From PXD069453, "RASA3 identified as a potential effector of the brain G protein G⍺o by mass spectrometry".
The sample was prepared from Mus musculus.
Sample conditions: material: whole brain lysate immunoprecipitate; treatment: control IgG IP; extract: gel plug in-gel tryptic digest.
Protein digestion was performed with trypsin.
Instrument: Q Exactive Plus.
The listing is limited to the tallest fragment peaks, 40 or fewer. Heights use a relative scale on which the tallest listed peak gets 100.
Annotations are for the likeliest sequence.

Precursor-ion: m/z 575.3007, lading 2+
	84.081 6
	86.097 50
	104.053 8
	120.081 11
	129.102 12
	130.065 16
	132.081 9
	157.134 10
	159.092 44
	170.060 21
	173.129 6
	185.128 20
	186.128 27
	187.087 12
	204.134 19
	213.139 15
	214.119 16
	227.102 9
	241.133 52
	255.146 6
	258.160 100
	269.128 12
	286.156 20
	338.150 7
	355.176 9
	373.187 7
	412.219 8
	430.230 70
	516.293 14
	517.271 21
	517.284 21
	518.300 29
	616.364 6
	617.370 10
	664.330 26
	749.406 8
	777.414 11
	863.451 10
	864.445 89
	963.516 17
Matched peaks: 204.13 y(2)+ | 430.23 y(4)+ | 664.33 y(6)+ | 777.41 y(7)+ | 864.45 y(8)+ | 963.52 y(9)+ | 286.16 b(2)+ | 373.19 b(3)+ | 129.10 y(1)-H2O+ | 412.22 y(4)-H2O+ | 355.18 b(3)-H2O+ | 258.16 a(2)+ | 227.10 int(PE) | 84.08 immonium K-NH3 | 86.10 immonium L/I | 120.08 immonium F | 159.09 immonium W
Leading candidate: WVSIFSPEGK
P(correct): 0.99
Modified residues: none
Chemical formula: C55H80N12O15
Monoisotopic mass: 1148.5866 Da
Bonds covered: 6 of 9
Protein: Tripartite motif-containing protein 3 (Trim3, Q9R1R2)
Organism: Mus musculus